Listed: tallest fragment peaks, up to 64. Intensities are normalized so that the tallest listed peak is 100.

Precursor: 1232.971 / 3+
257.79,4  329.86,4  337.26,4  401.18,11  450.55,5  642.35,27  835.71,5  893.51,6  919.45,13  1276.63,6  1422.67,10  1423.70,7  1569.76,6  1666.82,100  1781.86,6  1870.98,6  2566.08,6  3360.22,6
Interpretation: REDLKPLFIVGGVYDTLNPFFENITNIEWEK
Estimated probability: 60%
Precursor neutral mass: 3695.891 Da
Explained peaks: 401.18 [b3], 642.35 [b5], 919.45 [y7], 1569.76 [y12], 1666.82 [y13]

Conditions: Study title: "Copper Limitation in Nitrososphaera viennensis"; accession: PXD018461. The analysed material came from Nitrososphaera viennensis EN76. Experimental condition: strain: EN76; material: cells; treatment: copper limitation (TETA chelator); time: 13 days; extract: TRIzol protein extract. For digestion, trypsin was used. The experiment used Q Exactive Plus as its mass spectrometer. Where isotope peaks gave a fragment's charge, it was converted to its singly charged m/z.